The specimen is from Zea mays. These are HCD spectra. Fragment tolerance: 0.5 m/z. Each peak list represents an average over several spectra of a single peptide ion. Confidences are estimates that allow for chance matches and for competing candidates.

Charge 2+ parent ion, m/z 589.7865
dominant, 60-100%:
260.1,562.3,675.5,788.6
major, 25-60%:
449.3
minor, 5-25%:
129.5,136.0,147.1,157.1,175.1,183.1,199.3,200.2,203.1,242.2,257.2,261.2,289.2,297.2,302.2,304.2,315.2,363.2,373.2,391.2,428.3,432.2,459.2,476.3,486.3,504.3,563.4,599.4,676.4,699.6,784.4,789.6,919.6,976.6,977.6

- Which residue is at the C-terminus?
  That is arginine (R).

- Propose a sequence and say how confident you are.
  SDGMLLLC(+57.02)GGR
Probability: 99%

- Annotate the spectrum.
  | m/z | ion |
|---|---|
| 675.5 | y6+ |
| 562.3 | y5+ |
| 788.6 | y7+ |
| 260.1 | b3+ |
| 449.3 | y4+ |
| 676.4 | y6+ iso1 |
| 789.6 | y7+ iso1 |
| 976.6 | y9+ |
| 203.1 | b2+ |
| 563.4 | y5+ iso1 |
| 175.1 | a2+ or y1+ |
| 289.2 | y3+ |
| 432.2 | y4-NH3+ |
| 391.2 | b4+ |
| 486.3 | b5-H2O+ |
| 157.1 | y1-H2O+ |
| 373.2 | b4-H2O+ |
| 919.6 | y8+ |
| 363.2 | a4+ |
| 504.3 | b5+ |
| 242.2 | b3-H2O+ |
| 977.6 | y9+ iso1 |
| 476.3 | a5+ |
| 599.4 | b6-H2O+ |

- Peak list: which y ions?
  y3, y4, y5, y6, y7, y8 and y9.

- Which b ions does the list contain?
  b2, b3, b4 and b5.

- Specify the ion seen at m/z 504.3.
  Identity of m/z 504.3: b5+ - the first 5 residues (SDGML), charge 1+.